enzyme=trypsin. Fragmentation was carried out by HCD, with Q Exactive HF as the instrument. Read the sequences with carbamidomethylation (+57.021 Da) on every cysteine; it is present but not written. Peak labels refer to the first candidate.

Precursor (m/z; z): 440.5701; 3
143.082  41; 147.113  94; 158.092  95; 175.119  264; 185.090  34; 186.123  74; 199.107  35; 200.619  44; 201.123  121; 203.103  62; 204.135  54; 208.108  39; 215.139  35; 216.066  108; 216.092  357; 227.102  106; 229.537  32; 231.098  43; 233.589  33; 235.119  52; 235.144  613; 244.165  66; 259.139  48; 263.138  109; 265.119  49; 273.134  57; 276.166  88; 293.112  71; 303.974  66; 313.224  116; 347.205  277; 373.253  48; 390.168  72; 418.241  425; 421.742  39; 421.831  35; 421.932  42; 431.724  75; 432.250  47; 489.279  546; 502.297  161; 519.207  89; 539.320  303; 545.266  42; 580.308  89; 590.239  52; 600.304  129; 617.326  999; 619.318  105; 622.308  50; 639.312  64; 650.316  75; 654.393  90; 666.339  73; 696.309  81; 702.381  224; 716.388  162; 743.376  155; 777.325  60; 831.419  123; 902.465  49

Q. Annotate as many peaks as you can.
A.
175.119  y1 +R
276.166  y2 +T
347.205  y3 +A
418.241  y4 +A
489.279  y5 +A
313.224  b3 +KLA
539.320  b5 +PE
702.381  b6 +Y
831.419  b7 +E
902.465  b8 +A
158.092  y1-NH3
259.139  y2-NH3
200.619  y4-H2O++
600.304  y6-H2O
390.168  int PEY
519.207  int PEYE

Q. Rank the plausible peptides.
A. KLAPEYEAAATR, 99%

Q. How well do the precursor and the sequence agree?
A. +0.3 ppm, based on a calculated m/z of 440.5700.